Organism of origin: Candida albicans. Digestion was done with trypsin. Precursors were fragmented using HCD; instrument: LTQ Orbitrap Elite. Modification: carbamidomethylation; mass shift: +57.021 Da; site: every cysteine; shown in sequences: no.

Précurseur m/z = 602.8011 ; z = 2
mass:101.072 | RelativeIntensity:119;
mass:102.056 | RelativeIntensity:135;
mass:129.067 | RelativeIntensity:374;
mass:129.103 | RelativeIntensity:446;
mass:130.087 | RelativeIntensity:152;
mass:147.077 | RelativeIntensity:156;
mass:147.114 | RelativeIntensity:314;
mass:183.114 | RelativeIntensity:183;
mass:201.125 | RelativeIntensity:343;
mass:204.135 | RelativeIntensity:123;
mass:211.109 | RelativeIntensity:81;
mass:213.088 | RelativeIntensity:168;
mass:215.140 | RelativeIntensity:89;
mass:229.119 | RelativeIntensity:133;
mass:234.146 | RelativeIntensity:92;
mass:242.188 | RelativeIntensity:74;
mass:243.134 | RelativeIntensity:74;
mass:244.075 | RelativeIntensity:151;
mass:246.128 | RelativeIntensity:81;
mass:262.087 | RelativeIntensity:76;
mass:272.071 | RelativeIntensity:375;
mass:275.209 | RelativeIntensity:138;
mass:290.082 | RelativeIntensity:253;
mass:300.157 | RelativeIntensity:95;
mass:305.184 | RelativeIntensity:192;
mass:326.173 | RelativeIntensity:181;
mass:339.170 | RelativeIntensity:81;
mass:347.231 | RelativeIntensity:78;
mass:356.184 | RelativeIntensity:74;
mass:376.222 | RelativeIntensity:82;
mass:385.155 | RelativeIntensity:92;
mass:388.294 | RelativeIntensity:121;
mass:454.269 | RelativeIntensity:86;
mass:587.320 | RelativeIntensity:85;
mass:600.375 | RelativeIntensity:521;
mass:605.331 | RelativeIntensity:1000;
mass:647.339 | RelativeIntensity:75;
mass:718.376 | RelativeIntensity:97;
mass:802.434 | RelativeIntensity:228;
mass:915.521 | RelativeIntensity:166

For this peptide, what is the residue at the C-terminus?
K, that is, lysine.

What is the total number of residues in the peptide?
The peptide is 10 residues long.

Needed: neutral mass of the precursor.
The neutral mass is 1203.588 Da, from (m/z − 1.00728) × 2.

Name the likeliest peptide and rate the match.
- ECLSDPDLKK [99%]

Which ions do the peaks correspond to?
* 600.375 = y5
* 129.103 = y1-H2O
* 272.071 = b2-H2O
* 147.114 = y1
* 290.082 = b2
* 802.434 = y7
* 326.173 = internal PDL
* 915.521 = y8
* 130.087 = y1-NH3
* 275.209 = y2
* 102.056 = a1
* 388.294 = y3
* 385.155 = b3-H2O
* 454.269 = internal PDLK
* 262.087 = a2